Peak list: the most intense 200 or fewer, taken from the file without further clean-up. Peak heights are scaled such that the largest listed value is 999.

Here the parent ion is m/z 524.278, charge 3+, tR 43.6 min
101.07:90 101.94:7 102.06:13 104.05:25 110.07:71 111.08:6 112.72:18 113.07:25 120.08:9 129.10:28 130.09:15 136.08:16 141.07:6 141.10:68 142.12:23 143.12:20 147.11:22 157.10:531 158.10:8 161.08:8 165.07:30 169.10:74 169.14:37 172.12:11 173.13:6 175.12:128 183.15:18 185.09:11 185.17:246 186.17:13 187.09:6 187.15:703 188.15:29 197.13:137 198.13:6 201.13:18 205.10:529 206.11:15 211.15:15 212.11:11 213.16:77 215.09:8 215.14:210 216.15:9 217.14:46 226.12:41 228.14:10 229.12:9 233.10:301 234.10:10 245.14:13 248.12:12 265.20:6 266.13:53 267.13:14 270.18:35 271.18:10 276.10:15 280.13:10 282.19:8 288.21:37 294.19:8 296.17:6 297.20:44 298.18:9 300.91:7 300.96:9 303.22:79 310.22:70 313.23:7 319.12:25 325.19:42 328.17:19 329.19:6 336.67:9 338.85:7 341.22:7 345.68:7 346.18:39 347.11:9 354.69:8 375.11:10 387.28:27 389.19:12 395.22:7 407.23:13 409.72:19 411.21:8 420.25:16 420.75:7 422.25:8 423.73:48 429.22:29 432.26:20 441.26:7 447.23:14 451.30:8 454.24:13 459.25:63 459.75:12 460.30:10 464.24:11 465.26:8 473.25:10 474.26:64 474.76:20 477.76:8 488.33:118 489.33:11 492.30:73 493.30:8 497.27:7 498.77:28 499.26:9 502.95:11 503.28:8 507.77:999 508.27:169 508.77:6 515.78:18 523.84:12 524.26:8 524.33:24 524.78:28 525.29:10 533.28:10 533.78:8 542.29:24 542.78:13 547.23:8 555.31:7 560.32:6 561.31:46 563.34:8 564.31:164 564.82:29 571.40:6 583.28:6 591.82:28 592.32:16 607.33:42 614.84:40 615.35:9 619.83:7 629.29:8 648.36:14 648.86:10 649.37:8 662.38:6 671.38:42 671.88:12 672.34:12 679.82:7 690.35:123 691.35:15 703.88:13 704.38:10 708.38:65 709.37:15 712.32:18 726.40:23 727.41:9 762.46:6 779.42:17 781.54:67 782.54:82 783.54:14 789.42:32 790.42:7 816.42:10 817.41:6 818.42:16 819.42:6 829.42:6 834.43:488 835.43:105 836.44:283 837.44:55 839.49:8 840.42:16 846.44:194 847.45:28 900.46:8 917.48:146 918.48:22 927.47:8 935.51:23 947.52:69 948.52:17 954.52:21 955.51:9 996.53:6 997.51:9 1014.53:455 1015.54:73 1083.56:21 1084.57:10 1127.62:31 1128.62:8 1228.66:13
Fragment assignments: 101.07 (Q immonium) | 325.19 (b3-CH4SO) | 591.82 (y9^2+) | 129.10 (y1-H2O) | 104.05 (M immonium) | 726.40 (y5) | 147.11 (y1) | 954.52 (y7) | 1083.56 (y8) | 592.32 (y9^2+ isotope) | 136.08 (Y immonium) | 420.25 (y6^2+) | 130.09 (y1-NH3) | 276.10 (b2) | 648.36 (y10^2+) | 407.23 (y3) | 102.06 (E immonium) | 703.88 (y11-NH3^2+) | 389.19 (b3) | 212.11 (b2-CH4SO) | 502.95 (precursor-CH4SO^3+) | 1084.57 (y8 isotope) | 533.28 (y8-H2O^2+) | 704.38 (y11-NH3^2+ isotope) | 648.86 (y10^2+ isotope) | 955.51 (y7 isotope) | 727.41 (y5 isotope) | 839.49 (y6) | 533.78 (y8-H2O^2+ isotope) | 503.28 (precursor-CH4SO^3+ isotope) | 563.34 (y4) | 649.37 (y10^2+ 2nd isotope) | 477.76 (y7^2+) | 420.75 (y6^2+ isotope)
Shortlist: {"M[+15.9949]QLVEDLYRPYK": 0.90}
Modified residues: oxidation on M1
Monoisotopic mass: 1569.7861 Da
Bond coverage: 9 of 11
Neutral mass: 1569.812 Da
Stretches of unproven order: M1-Q2, P10-Y11

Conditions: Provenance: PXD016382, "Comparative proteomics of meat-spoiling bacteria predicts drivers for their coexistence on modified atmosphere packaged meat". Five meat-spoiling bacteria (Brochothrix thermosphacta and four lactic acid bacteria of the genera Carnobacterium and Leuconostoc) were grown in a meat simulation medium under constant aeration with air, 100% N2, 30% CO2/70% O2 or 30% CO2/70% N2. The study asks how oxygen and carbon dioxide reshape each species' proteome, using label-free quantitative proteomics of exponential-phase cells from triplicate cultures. Sample conditions: material: bacterial cells; medium: meat simulation medium; time: exponential growth phase. Enzyme used for proteolysis: trypsin. Instrument = Q Exactive HF-X; fragmentation = HCD.